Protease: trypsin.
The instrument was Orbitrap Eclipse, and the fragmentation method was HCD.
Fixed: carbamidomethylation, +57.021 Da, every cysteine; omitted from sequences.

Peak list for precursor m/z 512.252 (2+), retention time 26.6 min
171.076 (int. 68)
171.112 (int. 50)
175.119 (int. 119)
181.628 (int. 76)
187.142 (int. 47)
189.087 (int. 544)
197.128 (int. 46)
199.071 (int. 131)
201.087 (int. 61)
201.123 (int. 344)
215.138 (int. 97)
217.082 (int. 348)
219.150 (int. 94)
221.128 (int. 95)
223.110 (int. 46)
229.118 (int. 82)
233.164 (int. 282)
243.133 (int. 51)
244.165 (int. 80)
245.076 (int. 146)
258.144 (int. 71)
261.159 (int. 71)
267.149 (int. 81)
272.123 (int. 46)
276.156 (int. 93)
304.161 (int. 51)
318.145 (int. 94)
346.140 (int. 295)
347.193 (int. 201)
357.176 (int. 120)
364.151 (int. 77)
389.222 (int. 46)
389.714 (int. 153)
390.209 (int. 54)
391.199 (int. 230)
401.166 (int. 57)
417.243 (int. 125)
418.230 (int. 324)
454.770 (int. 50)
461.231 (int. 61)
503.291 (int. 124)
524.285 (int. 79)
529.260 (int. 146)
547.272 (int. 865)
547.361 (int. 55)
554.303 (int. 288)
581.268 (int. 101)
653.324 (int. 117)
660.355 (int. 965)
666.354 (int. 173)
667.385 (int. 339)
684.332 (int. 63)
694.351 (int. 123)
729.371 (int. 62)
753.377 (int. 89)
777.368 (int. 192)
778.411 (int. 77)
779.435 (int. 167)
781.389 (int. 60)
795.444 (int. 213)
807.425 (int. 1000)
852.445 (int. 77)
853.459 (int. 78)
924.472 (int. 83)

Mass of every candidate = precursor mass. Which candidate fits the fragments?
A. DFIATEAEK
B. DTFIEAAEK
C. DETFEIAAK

Candidate B.

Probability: 99%
Fragment ions: 189.087 (a2) | 199.071 (b2-18) | 201.087 (internal-EA) | 215.138 (internal-IE-28) | 217.082 (b2) | 233.164 (internal-FI-28) | 243.133 (internal-IE) | 258.144 (y2-18) | 261.159 (internal-FI) | 272.123 (internal-EAA) | 276.156 (y2) | 346.140 (b3-18) | 347.193 (y3) | 364.151 (b3) | 401.166 (internal-EAAE) | 418.230 (y4) | 529.260 (y5-18) | 547.272 (y5) | 660.355 (y6) | 807.425 (y7)